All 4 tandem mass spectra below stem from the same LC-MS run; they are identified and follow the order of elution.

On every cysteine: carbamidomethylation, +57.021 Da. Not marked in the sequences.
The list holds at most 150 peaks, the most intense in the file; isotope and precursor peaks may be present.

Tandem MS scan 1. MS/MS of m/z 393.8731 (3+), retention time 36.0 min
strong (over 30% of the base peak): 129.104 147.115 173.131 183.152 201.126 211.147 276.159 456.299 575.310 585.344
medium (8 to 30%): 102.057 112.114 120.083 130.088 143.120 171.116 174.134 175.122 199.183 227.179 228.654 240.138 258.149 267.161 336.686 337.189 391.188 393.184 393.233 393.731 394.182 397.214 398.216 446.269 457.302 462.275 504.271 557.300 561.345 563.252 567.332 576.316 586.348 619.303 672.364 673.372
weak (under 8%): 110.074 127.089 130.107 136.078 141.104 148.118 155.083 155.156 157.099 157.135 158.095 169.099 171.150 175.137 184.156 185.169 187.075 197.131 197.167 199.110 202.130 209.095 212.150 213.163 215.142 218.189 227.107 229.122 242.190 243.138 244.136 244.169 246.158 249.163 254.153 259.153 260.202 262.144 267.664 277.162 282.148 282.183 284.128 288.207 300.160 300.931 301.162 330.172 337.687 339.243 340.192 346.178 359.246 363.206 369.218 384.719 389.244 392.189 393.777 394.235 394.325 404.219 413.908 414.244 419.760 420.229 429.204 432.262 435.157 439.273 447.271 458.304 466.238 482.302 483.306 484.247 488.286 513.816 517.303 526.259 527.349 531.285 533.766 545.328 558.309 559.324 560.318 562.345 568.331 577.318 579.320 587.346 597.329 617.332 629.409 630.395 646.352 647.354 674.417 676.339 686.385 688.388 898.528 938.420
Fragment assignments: 147.115 = y1 +K | 276.159 = y2 +E | 389.244 = y3 +L | 504.271 = y4 +D | 575.310 = y5 +A | 646.352 = y6 +A | 533.766 = y9^2 +EQY | 243.138 = b2 +LE | 676.339 = b6 | 129.104 = y1-H2O | 130.088 = y1-NH3 | 258.149 = y2-H2O | 557.300 = y5-H2O | 215.142 = a2 | 102.057 = Imm-E | 136.078 = Imm-Y | 130.107 = y1-H2O M+1 | 148.118 = y1 M+1 | 259.153 = y2-H2O M+1 | 277.162 = y2 M+1 | 558.309 = y5-H2O M+1 | 576.316 = y5 M+1 | 577.318 = y5 M+2 | 647.354 = y6 M+1
Possible sequences:
#1 LEQYAADLEK (very high, 98%)
Chemical formula: C52H82N12O19
Residues the ladder does not order: Q3-Y4

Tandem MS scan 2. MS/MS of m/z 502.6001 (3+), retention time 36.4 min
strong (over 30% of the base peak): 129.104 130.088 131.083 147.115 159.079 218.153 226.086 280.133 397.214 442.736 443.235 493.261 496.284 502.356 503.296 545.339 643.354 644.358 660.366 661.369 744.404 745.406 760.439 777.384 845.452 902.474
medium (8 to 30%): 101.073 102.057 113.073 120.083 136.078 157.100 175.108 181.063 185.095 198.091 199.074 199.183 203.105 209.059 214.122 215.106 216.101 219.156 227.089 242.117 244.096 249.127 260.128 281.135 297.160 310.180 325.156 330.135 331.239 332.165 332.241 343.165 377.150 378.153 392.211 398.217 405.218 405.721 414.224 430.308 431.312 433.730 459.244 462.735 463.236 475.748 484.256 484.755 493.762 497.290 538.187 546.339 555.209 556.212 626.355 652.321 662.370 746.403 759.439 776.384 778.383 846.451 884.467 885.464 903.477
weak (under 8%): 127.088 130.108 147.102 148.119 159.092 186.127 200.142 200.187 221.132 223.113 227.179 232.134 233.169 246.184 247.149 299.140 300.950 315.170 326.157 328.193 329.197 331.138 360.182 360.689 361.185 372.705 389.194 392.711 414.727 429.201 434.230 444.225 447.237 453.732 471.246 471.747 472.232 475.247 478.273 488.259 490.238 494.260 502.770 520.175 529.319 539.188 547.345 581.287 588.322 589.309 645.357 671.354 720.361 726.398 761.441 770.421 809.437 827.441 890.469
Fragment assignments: 147.115 = y1 +K | 218.153 = y2 +A | 884.467 = y8 | 442.736 = y8^2 | 459.244 = y12^3 | 720.361 = b6 | 360.689 = b6^2 | 777.384 = b7 +G | 389.194 = b7^2 | 890.469 = b8 +L | 130.088 = y1-NH3 | 299.140 = y5-H2O^2 | 433.730 = y8-H2O^2 | 185.095 = b3-H2O^2 | 102.057 = a1 | 203.105 = a2 | 120.083 = Imm-F | 148.119 = y1 M+1 | 219.156 = y2 M+1 | 434.230 = y8-H2O^2 M+1 | 443.235 = y8^2 M+1 | 778.383 = b7 M+1 | 885.464 = y8 M+1
Possible sequences:
#1 ETRSFVGLHMEAK with an M+1 precursor (high, 90%)
Chemical formula: C65H105N19O20S
Residues the ladder does not order: T2-F5, H9-E11

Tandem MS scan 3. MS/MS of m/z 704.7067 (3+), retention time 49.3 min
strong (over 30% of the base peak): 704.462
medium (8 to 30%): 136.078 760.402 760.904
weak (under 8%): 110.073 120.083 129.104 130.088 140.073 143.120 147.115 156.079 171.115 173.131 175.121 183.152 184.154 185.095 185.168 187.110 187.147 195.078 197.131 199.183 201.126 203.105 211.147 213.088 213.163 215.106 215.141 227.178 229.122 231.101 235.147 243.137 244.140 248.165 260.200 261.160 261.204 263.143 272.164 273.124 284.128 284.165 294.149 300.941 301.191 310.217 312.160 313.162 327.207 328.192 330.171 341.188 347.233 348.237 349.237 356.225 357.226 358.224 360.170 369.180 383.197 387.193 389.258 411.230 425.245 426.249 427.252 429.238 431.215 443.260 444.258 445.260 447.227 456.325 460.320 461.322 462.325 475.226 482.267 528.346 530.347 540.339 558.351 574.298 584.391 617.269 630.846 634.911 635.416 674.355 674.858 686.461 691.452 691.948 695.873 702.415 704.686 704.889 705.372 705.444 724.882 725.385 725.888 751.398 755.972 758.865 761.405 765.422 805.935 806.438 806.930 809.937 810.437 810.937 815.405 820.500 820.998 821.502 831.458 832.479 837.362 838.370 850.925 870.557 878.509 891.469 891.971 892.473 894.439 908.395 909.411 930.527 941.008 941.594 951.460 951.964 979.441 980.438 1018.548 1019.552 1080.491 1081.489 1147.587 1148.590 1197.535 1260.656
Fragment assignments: 175.121 = y1 +R | 389.258 = y3 +TI | 832.479 = y6 +KWE | 1018.548 = y8 +GE | 1147.587 = y9 +E | 574.298 = y9^2 | 630.846 = y10^2 +I | 674.355 = y11^2 +S | 724.882 = y12^2 +T | 760.402 = y13^2 +A | 809.937 = y14^2 +V | 891.469 = y15^2 +Y | 941.008 = y16^2 +V | 231.101 = b2 +ET | 330.171 = b3 +V | 751.398 = y13-H2O^2 | 213.088 = b2-H2O | 312.160 = b3-H2O | 475.226 = b4-H2O | 203.105 = a2 | 272.164 = internal-VAT | 387.193 = internal-SIEG | 136.078 = Imm-Y | 313.162 = b3-H2O M+1 | 674.858 = y11^2 M+1 | 725.385 = y12^2 M+1 | 725.888 = y12^2 M+2 | 760.904 = y13^2 M+1 | 761.405 = y13^2 M+2 | 810.437 = y14^2 M+1 | 810.937 = y14^2 M+2 | 891.971 = y15^2 M+1 | 892.473 = y15^2 M+2 | 1019.552 = y8 M+1 | 1148.590 = y9 M+1
Possible sequences:
#1 ETVYVATSIEGEKWETIR with an M+1 precursor (very high, 99%)
Chemical formula: C94H147N23O32
Residues the ladder does not order: E1-T2, G11-E12, K13-E15, T16-I17

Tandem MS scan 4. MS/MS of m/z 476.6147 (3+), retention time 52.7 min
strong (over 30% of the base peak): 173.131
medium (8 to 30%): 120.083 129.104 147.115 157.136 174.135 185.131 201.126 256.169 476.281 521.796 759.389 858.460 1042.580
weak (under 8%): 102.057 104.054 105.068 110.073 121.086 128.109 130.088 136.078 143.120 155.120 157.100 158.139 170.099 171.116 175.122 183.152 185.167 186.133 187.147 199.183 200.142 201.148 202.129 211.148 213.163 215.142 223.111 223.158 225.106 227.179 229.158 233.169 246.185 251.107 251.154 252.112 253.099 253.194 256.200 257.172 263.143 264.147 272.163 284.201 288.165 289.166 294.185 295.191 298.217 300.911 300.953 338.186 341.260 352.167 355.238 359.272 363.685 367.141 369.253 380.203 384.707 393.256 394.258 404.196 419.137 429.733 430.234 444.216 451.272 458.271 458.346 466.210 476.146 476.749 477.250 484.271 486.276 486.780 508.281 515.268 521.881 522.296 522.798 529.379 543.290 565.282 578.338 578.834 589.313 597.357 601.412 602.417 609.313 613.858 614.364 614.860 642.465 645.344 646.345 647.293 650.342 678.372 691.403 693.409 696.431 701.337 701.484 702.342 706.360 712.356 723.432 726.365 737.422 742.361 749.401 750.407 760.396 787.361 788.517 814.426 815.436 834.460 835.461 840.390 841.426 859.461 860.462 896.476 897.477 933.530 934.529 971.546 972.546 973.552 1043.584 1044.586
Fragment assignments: 147.115 = y1 +K | 294.185 = y2 +F | 393.256 = y3 +V | 508.281 = y4 +D | 645.344 = y5 +H | 759.389 = y6 +N | 858.460 = y7 +V | 429.733 = y7^2 | 971.546 = y8 +L | 486.276 = y8^2 | 1042.580 = y9 +A | 521.796 = y9^2 | 578.338 = y10^2 +L | 613.858 = y11^2 +A | 201.126 = b2 +SI | 272.163 = b3 +A | 129.104 = y1-H2O | 130.088 = y1-NH3 | 742.361 = y6-NH3 | 841.426 = y7-NH3 | 451.272 = b9-H2O^2 | 173.131 = a2 | 476.281 = p^3 | 157.136 = internal-IA-CO | 185.131 = internal-IA | 185.167 = internal-LV-CO | 213.163 = internal-LV | 252.112 = internal-NH | 253.099 = internal-HD | 256.169 = internal-ALA | 284.201 = internal-ALV | 298.217 = internal-IAL | 352.167 = internal-HDV | 367.141 = internal-NHD | 369.253 = internal-IALA | 466.210 = internal-VNHD | 110.073 = Imm-H | 120.083 = Imm-F | 121.086 = Imm-F M+1 | 158.139 = internal-IA-CO M+1 | 174.135 = a2 M+1 | 186.133 = internal-IA M+1 | 202.129 = b2 M+1 | 257.172 = internal-ALA M+1 | 295.191 = y2 M+1 | 394.258 = y3 M+1 | 430.234 = y7^2 M+1 | 486.780 = y8^2 M+1 | 522.296 = y9^2 M+1 | 522.798 = y9^2 M+2 | 578.834 = y10^2 M+1 | 614.364 = y11^2 M+1 | 614.860 = y11^2 M+2 | 646.345 = y5 M+1 | 760.396 = y6 M+1 | 859.461 = y7 M+1 | 860.462 = y7 M+2 | 972.546 = y8 M+1 | 973.552 = y8 M+2 | 1043.584 = y9 M+1 | 1044.586 = y9 M+2
Possible sequences:
#1 SIALALVNHDVFK with an M+1 precursor (very high, 99%)
Chemical formula: C66H107N17O18
Residues the ladder does not order: S1-I2

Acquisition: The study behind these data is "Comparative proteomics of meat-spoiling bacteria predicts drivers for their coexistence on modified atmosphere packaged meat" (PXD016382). Sample conditions: material: bacterial cells; medium: meat simulation medium; time: exponential growth phase. Proteins were subjected to digestion with trypsin. MS instrument: Q Exactive HF-X | fragmentation: HCD.